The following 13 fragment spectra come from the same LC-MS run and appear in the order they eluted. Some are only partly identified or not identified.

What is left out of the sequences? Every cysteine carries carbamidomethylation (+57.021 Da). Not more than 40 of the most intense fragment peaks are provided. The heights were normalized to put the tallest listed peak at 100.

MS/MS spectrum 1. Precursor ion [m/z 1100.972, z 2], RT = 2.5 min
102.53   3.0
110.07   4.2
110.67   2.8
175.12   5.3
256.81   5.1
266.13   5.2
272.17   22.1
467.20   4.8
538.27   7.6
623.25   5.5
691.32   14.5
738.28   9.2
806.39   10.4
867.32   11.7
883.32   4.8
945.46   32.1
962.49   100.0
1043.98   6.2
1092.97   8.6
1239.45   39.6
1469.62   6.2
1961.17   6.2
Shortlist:
#1 DNQHQDEAEGDPGNRHEPR 90%
Fragment ions: y1 175.12 | y2 272.17 | y4 538.27 | y8 962.49 | b5 623.25 | b6 738.28 | b7 867.32 | b11 1239.45 | y8-NH3 945.46 | internal QH 266.13 | internal PGNRHE 691.32 | immonium H 110.07

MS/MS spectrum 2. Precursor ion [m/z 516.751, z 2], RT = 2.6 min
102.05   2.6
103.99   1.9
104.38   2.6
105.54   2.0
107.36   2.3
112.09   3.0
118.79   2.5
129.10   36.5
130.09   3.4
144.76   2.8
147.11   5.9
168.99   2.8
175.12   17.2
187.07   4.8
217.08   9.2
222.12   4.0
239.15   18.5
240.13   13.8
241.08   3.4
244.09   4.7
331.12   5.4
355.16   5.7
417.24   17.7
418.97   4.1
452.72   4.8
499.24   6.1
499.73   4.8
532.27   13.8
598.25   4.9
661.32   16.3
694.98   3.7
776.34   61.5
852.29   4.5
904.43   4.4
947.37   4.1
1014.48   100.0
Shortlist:
#1 QKDEDLER 99%
Fragment ions: y1 175.12 | y3 417.24 | y4 532.27 | y5 661.32 | y6 776.34 | y7 904.43 | y7(2+) 452.72 | b2-H2O 239.15 | b2-NH3 240.13 | b3-NH3 355.16 | b5-H2O 598.25 | immonium E 102.05 | immonium R-NH3 112.09

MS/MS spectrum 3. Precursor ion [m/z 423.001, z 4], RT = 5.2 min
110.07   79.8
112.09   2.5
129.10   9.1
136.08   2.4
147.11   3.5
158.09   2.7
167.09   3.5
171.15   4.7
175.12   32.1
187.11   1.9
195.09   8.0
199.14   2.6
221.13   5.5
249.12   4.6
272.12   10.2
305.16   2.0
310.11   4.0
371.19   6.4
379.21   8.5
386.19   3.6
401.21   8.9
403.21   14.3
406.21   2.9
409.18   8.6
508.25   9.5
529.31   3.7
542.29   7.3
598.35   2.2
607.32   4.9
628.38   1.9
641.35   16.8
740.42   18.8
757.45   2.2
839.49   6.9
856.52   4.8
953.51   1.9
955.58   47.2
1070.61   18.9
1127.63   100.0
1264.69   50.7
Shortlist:
#1 KVVHIEQGGLVKPER 90%
Fragment ions: y1 175.12 | y3 401.21 | y4 529.31 | y5 628.38 | y1-NH3 158.09 | internal IEQ 371.19 | internal HIEQ 508.25 | immonium H 110.07 | immonium R-NH3 112.09

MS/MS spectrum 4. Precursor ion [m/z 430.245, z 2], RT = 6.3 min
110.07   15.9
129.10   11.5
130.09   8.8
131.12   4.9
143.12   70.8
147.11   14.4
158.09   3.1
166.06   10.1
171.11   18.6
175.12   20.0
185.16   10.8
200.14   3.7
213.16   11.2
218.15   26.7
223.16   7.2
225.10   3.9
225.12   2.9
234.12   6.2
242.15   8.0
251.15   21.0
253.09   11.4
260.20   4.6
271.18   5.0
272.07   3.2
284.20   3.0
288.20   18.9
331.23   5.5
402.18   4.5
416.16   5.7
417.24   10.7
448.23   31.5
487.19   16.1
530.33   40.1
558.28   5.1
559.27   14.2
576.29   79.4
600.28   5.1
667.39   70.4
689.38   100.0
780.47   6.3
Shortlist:
#1 AVIQCLR 90%
Fragment ions: y1 175.12 | y2 288.20 | y3 448.23 | y4 576.29 | y5 689.38 | b2 171.11 | b3 284.20 | y1-NH3 158.09 | y2-NH3 271.18 | y4-H2O 558.28 | y4-NH3 559.27 | a2 143.12 | internal VI-CO 185.16 | internal VI 213.16 | internal IQ 242.15 | internal IQC 402.18

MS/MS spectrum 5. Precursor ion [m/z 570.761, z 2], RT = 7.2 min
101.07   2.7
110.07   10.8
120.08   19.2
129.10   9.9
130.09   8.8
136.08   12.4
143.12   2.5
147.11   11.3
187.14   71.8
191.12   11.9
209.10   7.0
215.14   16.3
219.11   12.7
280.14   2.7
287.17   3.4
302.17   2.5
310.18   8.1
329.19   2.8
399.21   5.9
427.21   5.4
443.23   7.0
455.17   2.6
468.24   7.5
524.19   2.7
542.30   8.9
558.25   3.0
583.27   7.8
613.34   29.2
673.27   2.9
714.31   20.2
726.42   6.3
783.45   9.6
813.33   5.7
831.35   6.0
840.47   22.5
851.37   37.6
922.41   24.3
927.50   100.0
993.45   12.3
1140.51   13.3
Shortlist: unassigned

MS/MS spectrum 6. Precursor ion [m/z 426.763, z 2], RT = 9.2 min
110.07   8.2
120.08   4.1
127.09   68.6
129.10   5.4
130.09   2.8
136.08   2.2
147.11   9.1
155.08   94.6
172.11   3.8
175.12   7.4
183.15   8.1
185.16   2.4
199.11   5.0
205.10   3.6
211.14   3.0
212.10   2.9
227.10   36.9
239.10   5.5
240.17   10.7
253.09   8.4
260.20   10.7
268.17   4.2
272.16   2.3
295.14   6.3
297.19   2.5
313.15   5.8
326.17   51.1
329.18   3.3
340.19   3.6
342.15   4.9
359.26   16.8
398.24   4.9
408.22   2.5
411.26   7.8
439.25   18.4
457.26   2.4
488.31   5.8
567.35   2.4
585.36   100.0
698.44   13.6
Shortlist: no peptide assigned

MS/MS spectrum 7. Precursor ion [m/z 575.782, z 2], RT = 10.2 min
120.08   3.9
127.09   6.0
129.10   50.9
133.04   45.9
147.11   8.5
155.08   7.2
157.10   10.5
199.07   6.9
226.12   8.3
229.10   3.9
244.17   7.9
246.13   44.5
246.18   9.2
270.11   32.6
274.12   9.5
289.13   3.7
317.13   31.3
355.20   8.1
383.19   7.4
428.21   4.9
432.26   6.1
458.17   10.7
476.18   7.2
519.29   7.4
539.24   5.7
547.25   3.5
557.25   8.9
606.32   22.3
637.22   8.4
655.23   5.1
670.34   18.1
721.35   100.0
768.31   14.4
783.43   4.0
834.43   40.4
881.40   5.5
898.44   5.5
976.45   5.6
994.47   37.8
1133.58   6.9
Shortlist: no peptide assigned

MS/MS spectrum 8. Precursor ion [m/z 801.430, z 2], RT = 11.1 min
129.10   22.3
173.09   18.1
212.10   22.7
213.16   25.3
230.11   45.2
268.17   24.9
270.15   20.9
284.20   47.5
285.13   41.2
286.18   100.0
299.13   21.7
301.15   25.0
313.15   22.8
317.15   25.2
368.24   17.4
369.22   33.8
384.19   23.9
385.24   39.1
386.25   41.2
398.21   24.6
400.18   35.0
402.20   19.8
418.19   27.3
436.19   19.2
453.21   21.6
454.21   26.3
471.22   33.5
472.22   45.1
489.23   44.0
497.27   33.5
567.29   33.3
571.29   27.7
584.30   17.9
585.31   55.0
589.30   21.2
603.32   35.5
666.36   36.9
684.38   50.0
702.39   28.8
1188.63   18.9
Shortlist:
#1 KDLDLVQTWNLEK 60%
#2 anything else 40%
Fragment ions: y1-H2O 129.10

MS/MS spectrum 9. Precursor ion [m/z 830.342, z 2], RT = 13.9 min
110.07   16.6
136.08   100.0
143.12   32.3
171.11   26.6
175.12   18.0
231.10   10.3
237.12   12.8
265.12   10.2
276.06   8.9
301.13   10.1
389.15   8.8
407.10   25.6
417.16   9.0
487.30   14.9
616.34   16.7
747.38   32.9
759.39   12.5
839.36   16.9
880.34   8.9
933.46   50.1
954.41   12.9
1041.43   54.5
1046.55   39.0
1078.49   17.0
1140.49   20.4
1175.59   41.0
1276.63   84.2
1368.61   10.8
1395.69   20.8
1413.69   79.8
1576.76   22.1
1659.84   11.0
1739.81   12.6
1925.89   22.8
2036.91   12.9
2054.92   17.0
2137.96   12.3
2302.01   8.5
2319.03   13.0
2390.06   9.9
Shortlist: no peptide assigned

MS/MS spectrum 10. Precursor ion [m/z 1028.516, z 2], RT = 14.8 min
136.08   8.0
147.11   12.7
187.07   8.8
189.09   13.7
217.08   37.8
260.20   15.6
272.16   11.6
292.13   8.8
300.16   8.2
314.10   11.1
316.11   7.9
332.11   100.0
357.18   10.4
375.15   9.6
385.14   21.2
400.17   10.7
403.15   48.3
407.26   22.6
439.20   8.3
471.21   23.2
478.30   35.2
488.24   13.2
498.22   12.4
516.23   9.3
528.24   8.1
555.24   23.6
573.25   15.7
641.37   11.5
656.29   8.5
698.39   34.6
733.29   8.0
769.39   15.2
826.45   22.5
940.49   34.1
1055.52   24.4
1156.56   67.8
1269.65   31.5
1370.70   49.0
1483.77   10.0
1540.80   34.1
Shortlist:
#1 SEDALGLTITDNGAGYAFIK 99%
Fragment ions: y1 147.11 | y2 260.20 | y3 407.26 | y4 478.30 | y5 641.37 | y6 698.39 | y8 826.45 | y9 940.49 | y10 1055.52 | y11 1156.56 | y12 1269.65 | y13 1370.70 | y14 1483.77 | y15 1540.80 | b2 217.08 | b3 332.11 | b4 403.15 | b5 516.23 | b6 573.25 | b3-H2O 314.10 | b4-H2O 385.14 | b5-H2O 498.22 | b6-H2O 555.24 | a2 189.09 | a4 375.15 | a5 488.24 | internal DA 187.07 | internal GLT 272.16 | internal AGY 292.13 | internal DAL 300.16 | internal EDA 316.11 | internal DALG 357.18 | internal GYAF 439.20 | immonium Y 136.08

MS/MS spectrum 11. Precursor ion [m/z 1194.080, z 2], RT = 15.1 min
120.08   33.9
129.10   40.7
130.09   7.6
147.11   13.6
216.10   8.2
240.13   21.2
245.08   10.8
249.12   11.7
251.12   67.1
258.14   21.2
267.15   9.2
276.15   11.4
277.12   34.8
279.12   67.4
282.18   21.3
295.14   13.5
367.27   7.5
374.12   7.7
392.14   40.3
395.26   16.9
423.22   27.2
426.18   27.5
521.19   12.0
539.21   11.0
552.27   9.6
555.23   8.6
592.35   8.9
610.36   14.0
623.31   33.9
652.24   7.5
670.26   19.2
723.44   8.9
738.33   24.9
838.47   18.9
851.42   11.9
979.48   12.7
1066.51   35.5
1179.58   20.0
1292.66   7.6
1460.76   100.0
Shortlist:
#1 MFFEDEKPALLSQIDAEFEK 99%
Fragment ions: y1 147.11 | y2 276.15 | y3 423.22 | y4 552.27 | y5 623.31 | y6 738.33 | y7 851.42 | y8 979.48 | y9 1066.51 | y10 1179.58 | y11 1292.66 | y13 1460.76 | b2 279.12 | b3 426.18 | b4 555.23 | b5 670.26 | y1-H2O 129.10 | y1-NH3 130.09 | y2-H2O 258.14 | b5-H2O 652.24 | a2 251.12 | internal SQ 216.10 | internal ED 245.08 | internal FE-CO 249.12 | internal FF-CO 267.15 | internal FE 277.12 | internal PAL 282.18 | internal FF 295.14 | internal FED 392.14 | internal PALL 395.26 | internal FEDE 521.19 | internal FFED 539.21 | internal PALLSQ 610.36 | immonium F 120.08

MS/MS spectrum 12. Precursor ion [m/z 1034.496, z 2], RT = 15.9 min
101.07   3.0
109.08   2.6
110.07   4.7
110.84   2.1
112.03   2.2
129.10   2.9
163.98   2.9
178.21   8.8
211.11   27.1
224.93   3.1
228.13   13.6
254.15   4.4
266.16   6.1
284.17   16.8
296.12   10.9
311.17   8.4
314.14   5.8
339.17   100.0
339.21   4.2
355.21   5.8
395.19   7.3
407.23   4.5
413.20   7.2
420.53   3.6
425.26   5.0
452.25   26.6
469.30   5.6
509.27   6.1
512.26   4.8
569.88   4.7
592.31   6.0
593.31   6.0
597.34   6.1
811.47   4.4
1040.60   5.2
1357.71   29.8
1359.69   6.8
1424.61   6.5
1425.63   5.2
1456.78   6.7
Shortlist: no confident match

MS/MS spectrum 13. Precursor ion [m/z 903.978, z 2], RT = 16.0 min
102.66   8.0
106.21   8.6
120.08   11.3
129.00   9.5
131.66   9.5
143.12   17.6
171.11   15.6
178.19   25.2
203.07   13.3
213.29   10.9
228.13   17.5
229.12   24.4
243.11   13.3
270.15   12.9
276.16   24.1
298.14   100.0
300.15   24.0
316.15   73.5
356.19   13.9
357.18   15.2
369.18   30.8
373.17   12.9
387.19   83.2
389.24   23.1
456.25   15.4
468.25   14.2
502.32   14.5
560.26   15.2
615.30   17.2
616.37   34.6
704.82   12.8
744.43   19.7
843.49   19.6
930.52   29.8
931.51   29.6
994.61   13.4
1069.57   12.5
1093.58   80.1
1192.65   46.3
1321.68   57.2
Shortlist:
#1 DSIAVEVYSVQNILEK 99%
Fragment ions: y2 276.16 | y3 389.24 | y4 502.32 | y5 616.37 | y6 744.43 | y7 843.49 | y8 930.52 | y9 1093.58 | y10 1192.65 | y11 1321.68 | b2 203.07 | b3 316.15 | b4 387.19 | b6 615.30 | b3-H2O 298.14 | b4-H2O 369.18 | b5-H2O 468.25 | internal AV-CO 143.12 | internal AV 171.11 | internal VQ 228.13 | internal VE 229.12 | internal QN 243.11 | internal AVE 300.15 | internal QNI 356.19

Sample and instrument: The digest was prepared with trypsin. Instrument used: Orbitrap Fusion Lumos.